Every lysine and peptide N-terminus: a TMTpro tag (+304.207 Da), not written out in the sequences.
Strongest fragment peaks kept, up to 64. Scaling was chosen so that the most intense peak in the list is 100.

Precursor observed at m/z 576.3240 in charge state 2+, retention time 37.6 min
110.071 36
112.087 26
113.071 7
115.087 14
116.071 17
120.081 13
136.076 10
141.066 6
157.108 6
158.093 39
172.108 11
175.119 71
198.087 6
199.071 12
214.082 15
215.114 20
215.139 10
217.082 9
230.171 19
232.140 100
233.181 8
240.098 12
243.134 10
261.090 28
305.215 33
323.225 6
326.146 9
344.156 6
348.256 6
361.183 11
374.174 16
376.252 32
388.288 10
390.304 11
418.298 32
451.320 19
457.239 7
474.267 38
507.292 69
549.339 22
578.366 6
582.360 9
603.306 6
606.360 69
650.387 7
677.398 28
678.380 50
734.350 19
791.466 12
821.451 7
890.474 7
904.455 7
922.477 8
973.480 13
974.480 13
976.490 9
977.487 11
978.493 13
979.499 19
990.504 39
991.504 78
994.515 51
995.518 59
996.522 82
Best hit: IMELEGR, 99%
Mods: only the fixed ones | Elemental formula: C43[13C]7H87N11[15N]2O15S | Calculated mass: 1150.6341 Da | From protein: Golgi membrane protein 1 (GOLM1, Q8NBJ4) | Position in protein: 46-52 | Taxon: Homo sapiens | Stretches of unproven order: none
Fragment annotation: y2 = 232.140, y1 = 175.119, b3 = 678.380, y1-NH3 = 158.093, y4 = 474.267, cleaved tag = 305.215, b1 = 418.298, immonium R-NH3 = 112.087, b2 = 549.339, y2-NH3 = 215.114, y6 = 734.350, int(MEL) = 374.174, b4 = 791.466, a1 = 390.304, y3 = 361.183, a3 = 650.387, y4-NH3 = 457.239, y5 = 603.306, y3-NH3 = 344.156, y1-H2O = 157.108

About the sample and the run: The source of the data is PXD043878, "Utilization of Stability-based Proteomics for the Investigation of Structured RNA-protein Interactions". Source species: Homo sapiens. Cleaved with trypsin. Instrument: Orbitrap Exploris 480; fragmentation: HCD.